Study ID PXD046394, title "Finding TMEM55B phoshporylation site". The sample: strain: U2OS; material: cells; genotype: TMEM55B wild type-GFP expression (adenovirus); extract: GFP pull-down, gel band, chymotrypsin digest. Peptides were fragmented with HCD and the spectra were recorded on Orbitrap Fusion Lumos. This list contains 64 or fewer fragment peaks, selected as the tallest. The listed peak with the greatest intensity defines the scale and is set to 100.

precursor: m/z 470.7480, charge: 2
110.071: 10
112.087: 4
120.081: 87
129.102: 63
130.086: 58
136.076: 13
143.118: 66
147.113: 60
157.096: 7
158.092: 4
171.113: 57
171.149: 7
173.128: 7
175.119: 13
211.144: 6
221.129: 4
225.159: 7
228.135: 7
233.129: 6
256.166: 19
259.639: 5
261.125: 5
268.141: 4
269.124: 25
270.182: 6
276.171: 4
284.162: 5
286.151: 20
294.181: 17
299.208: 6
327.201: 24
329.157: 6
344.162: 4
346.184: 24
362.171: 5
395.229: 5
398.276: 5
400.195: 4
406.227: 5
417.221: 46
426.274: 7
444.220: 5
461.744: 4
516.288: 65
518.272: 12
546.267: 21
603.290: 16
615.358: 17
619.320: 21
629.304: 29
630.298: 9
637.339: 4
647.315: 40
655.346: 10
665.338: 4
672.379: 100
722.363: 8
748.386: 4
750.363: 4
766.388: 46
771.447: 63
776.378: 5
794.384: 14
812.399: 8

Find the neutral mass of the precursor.
With 1.00728 as the proton mass, (m/z − 1.00728) × 2 = 939.481 Da.

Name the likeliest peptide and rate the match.
#1 ERPYTFK [99%]

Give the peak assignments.
imm. R-NH3	112.087
imm. F	120.081
y1-H2O	129.102
y1-NH3	130.086
imm. Y	136.076
y1	147.113
b2-H2O	268.141
b2-NH3	269.124
y2-H2O	276.171
b2	286.151
y2	294.181
int(PYT-H2O)	344.162
int(PYT)	362.171
y3	395.229
y6²⁺	406.227
p-H2O²⁺	461.744
a4	518.272
b4	546.267
a5	619.320
b5-H2O	629.304
y5-H2O	637.339
b5	647.315
y5	655.346
a6	766.388
b6-H2O	776.378
b6	794.384